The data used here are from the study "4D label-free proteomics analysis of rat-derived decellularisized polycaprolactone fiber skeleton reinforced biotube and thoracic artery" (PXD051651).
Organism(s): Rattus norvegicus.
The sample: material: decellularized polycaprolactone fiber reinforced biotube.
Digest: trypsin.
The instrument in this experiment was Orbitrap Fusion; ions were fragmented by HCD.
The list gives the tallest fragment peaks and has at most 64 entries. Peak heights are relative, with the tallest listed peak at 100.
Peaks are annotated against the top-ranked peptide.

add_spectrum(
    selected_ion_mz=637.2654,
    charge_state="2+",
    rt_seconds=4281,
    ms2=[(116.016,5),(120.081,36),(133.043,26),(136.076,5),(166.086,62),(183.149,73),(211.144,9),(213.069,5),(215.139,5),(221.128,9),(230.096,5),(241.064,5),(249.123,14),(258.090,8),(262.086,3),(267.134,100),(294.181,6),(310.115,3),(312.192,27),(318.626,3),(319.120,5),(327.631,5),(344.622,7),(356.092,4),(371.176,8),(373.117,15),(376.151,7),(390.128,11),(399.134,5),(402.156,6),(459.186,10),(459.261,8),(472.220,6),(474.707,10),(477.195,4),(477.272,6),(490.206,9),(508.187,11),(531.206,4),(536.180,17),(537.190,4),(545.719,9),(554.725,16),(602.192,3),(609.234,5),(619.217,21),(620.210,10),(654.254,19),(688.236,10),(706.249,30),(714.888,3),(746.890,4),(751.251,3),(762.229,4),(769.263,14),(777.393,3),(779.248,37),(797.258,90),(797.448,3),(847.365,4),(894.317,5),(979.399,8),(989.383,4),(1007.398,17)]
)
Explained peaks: {"y1 +F": 166.09, "y2 +T": 267.13, "y4 +PI": 477.27, "b2 +C[+57.0215]P": 258.09, "b3 +D": 373.12, "b4 +Y": 536.18, "b6 +TC[+57.0215]": 797.26, "b7 +P": 894.32, "b8 +I": 1007.40, "y2-H2O": 249.12, "y4-H2O": 459.26, "b5-H2O": 619.22, "b6-H2O": 779.25, "b8-H2O": 989.38, "a1": 133.04, "a2": 230.10, "a4": 508.19, "a6": 769.26, "a8": 979.40, "int. PI-CO": 183.15, "int. PI": 211.14, "int. IT": 215.14, "int. TC[+57.0215]": 262.09, "int. PIT-H2O": 294.18, "int. PIT": 312.19, "int. C[+57.0215]PI": 371.18, "int. PDY": 376.15, "int. TC[+57.0215]PI": 472.22, "int. PDYT": 477.20, "F immonium": 120.08, "Y immonium": 136.08}
Plausible peptides: {"C[+57.0215]PDYTC[+57.0215]PITF": "secure"}
Molecular formula: C56H80N12O18S2
Theoretical neutral mass: 1272.5155 Da
Precursor error: +0.6 ppm
Share of listed intensity explained: 74%
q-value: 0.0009
Neutral mass: 1272.516 Da
Cleavage: one end was not made by the enzyme
Order taken from the database: C1-P2, T5-C6